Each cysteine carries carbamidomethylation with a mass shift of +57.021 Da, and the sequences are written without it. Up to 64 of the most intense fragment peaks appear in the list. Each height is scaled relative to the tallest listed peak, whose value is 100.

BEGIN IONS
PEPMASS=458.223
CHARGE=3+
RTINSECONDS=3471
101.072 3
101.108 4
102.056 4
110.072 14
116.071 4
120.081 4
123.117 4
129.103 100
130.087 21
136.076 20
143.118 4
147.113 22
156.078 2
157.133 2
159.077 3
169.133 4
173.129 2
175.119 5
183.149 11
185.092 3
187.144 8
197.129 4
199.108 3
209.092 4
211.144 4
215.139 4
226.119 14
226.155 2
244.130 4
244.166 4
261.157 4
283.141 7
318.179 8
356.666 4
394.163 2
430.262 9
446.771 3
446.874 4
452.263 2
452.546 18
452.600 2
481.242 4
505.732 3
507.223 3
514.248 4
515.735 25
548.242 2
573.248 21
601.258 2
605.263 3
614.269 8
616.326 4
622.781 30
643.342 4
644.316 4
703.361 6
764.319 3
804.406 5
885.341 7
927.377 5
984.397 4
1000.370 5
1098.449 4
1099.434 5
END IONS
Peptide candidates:
* KVDDRDYYGNK (secure)
Modifications: none
Chemical formula: C59H89N17O21
Protein: DNA-directed RNA polymerase III subunit RPC2 (POLR3B, Q9NW08)
Protein positions: 350-360
Organism: Homo sapiens
Observed mass: 1371.647 Da
Fragment annotation: 101.108 a1; 129.103 y1-H2O; 130.087 y1-NH3; 136.076 imm Y; 147.113 y1; 211.144 b2-NH3; 244.130 y2-NH3; 261.157 y2; 318.179 y3; 356.666 b6-NH3 2+; 452.546 precursor-NH3 3+; 481.242 y4; 507.223 y8-NH3 2+; 515.735 y8 2+; 548.242 b9-NH3 2+; 573.248 y9 2+; 605.263 b10-NH3 2+; 614.269 y10-NH3 2+; 622.781 y10 2+

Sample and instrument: The sample is from Homo sapiens. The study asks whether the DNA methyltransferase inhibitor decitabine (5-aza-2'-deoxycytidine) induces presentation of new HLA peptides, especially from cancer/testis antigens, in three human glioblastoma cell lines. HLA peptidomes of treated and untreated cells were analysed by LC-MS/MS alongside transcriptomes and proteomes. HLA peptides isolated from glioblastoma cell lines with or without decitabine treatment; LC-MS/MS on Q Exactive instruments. Conditions of this sample: material: glioblastoma cell line cells. Frag. method: HCD.